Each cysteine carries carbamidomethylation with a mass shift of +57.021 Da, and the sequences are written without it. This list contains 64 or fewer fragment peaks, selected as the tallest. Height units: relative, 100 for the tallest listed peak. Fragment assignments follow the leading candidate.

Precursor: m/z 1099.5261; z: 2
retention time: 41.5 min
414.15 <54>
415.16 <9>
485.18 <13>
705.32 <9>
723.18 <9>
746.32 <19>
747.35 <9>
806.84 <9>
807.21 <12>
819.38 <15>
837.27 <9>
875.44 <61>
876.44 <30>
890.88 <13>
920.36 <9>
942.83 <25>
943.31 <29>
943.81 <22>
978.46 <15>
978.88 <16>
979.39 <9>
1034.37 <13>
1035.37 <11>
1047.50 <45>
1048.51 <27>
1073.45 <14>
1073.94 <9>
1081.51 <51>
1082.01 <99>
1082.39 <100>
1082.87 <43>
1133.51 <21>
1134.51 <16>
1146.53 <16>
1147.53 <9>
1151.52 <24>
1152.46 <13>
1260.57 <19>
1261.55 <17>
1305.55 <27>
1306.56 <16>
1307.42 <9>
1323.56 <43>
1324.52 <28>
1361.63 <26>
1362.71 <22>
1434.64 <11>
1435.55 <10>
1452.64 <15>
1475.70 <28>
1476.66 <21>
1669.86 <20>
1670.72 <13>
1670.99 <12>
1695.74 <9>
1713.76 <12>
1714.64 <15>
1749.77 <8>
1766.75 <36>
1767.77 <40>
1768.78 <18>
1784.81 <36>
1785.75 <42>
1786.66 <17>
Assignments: [(414.15, "y4"), (485.18, "y5 +A"), (746.32, "y8 +GGF"), (875.44, "y9 +E"), (1047.50, "y11 +GD"), (1146.53, "y12 +V"), (1260.57, "y13 +N"), (1361.63, "y14 +T"), (1475.70, "y15 +N"), (806.84, "y16²⁺ +H"), (1669.86, "y17 +G"), (942.83, "y19²⁺ +SQ"), (978.46, "y20²⁺ +A"), (723.18, "b7"), (837.27, "b8 +N"), (1151.52, "b11 +TNV"), (1323.56, "b13 +GD"), (1452.64, "b14 +E"), (1713.76, "b17 +GGF"), (1784.81, "b18 +A"), (705.32, "b7-H2O"), (819.38, "b8-H2O"), (920.36, "b9-H2O"), (1034.37, "b10-H2O"), (1133.51, "b11-H2O"), (1305.55, "b13-H2O"), (1434.64, "b14-H2O"), (1695.74, "b17-H2O"), (1766.75, "b18-H2O"), (415.16, "y4 iso1"), (747.35, "y8 iso1"), (876.44, "y9 iso1"), (1048.51, "y11 iso1"), (1147.53, "y12 iso1"), (1152.46, "b11 iso1"), (1261.55, "y13 iso1"), (1324.52, "b13 iso1"), (1362.71, "y14 iso1"), (1476.66, "y15 iso1"), (1670.72, "y17 iso1"), (1714.64, "b17 iso1"), (1767.77, "b18-H2O iso1"), (1785.75, "b18 iso1")]
Hits:
* ELASQGHNTNVGDEGGFAPGLK - 0.99
Modified residues: none
Monoisotopic mass: 2197.0400 Da
Precursor mass error: -1.1 ppm
Intensity explained: 64%
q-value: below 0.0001
Measured neutral mass: 2197.038 Da

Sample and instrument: Sample: Rhizobium cf. leguminosarum. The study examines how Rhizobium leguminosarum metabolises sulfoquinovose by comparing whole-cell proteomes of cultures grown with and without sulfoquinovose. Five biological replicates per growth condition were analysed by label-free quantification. Enzyme: trypsin. Fragmentation: CID; instrument: LTQ Orbitrap Elite. MS2 resolution: low (0.5 m/z tolerance).